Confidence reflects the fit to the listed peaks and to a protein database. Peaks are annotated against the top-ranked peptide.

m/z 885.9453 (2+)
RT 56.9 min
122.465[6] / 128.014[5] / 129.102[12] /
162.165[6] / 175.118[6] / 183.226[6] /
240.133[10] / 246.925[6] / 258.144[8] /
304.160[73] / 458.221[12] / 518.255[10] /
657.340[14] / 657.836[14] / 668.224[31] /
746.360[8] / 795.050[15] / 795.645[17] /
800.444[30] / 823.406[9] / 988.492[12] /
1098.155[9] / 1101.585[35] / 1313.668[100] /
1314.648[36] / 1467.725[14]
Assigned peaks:
y11	1313.668
y2	304.160
y9	1101.585
y11(2+) isotope	657.836
b13	1467.725
y11(2+)	657.340
y8	988.492
b4	458.221
y4	518.255
b2-H2O	240.133
y6	746.360
b2	258.144
y1	175.118
Sequences that fit: {"KEEAPDINKLDVDER": 0.99}
Modifications: none
Molecular formula: C74H123N21O29
Monoisotopic mass: 1769.8796 Da
Share of listed intensity explained: 63%
Backbone bonds with an ion: 8 of 14
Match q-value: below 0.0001

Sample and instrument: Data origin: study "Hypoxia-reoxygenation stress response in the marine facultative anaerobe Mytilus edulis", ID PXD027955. The sample was taken from Mytilus edulis. The sample: material: digestive gland mitochondria; extract: phosphoprotein enrichment; treatment: normoxic control. The digest was prepared with trypsin. The experiment used Q Exactive as its mass spectrometer.